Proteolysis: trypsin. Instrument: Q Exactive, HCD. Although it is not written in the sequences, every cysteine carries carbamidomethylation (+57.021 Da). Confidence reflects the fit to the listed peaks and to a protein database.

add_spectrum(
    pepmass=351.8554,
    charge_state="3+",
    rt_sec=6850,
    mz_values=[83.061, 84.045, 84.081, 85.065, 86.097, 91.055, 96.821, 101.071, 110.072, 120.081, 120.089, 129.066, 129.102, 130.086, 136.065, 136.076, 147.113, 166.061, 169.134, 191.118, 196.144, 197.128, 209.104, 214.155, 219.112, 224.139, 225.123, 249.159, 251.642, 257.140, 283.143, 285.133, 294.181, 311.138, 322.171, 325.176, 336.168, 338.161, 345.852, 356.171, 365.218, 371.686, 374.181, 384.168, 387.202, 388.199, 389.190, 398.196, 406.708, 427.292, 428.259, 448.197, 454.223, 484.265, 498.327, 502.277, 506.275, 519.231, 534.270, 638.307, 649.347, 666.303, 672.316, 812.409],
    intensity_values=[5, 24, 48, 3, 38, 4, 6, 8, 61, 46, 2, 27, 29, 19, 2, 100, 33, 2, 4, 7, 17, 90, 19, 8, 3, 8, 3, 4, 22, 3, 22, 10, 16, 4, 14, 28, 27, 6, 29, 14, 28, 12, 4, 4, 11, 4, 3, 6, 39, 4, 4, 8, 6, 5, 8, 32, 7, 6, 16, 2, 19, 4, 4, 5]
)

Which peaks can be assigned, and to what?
[(147.113, "y1+ +K"), (294.181, "y2+ +F"), (365.218, "y3+ +A"), (502.277, "y4+ +H"), (251.642, "y4++"), (649.347, "y5+ +F"), (325.176, "y5++"), (812.409, "y6+ +Y"), (406.708, "y6++"), (454.223, "b7++"), (129.102, "y1-H2O+"), (130.086, "y1-NH3+"), (484.265, "y4-H2O+"), (398.196, "y6-NH3++"), (224.139, "b2-H2O+"), (225.123, "b2-NH3+"), (387.202, "b3-H2O+"), (534.270, "b4-H2O+"), (672.316, "b5-NH3+"), (336.168, "b5-H2O++"), (371.686, "b6-H2O++"), (101.071, "a1+"), (214.155, "a2+"), (345.852, "precursor-H2O+++"), (191.118, "internal AF-CO"), (209.104, "internal HA"), (219.112, "internal AF"), (257.140, "internal FH-CO"), (283.143, "internal YF-CO"), (285.133, "internal FH"), (311.138, "internal YF"), (356.171, "internal FHA"), (448.197, "internal YFH"), (519.231, "internal YFHA"), (84.045, "Imm-Q-NH3"), (84.081, "Imm-K-NH3"), (86.097, "Imm-L/I"), (110.072, "Imm-H"), (120.081, "Imm-F"), (136.076, "Imm-Y")]

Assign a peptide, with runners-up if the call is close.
{"QIYFHAFK": 0.99}

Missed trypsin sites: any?
Zero.

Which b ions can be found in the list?
b7.